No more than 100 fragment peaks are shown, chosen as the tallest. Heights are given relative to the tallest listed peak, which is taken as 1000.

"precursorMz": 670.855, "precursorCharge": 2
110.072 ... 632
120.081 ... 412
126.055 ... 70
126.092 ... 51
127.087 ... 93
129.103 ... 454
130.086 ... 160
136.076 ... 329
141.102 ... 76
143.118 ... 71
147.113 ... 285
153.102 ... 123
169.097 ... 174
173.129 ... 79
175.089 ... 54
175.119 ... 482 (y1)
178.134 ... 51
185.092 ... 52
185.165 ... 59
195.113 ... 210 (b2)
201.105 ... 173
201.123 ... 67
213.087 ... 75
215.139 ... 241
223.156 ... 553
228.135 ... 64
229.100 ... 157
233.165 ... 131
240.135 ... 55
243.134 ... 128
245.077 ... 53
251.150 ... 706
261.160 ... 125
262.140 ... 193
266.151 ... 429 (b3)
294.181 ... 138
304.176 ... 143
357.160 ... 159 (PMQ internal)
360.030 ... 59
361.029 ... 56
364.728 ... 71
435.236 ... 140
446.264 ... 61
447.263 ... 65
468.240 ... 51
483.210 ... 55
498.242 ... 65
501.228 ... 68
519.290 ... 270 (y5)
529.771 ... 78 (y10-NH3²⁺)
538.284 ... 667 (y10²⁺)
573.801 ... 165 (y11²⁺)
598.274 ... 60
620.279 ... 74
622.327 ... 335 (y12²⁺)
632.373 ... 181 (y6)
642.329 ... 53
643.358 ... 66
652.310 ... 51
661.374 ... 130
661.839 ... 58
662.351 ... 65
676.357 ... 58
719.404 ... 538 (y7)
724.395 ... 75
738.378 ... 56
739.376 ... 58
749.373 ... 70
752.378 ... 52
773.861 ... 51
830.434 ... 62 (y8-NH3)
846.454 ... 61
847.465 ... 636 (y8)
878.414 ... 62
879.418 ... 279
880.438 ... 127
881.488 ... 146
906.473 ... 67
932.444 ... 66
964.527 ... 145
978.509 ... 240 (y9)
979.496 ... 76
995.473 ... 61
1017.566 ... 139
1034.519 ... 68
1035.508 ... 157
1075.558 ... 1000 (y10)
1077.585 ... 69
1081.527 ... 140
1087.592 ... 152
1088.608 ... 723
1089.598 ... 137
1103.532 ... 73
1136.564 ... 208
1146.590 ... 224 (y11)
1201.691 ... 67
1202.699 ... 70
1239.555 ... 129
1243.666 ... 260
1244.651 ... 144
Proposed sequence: PPAPMQSISSGIR
Posterior probability: 0.99
Theoretical neutral mass: 1339.6918 Da; Matched intensity: 33%; Bonds covered: 9 of 12; Organism: Homo sapiens; Observed mass: 1339.695 Da; Residues whose order the peaks leave open: S9-I12

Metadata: Species of origin: Homo sapiens. For these spectra the fragmentation method was HCD.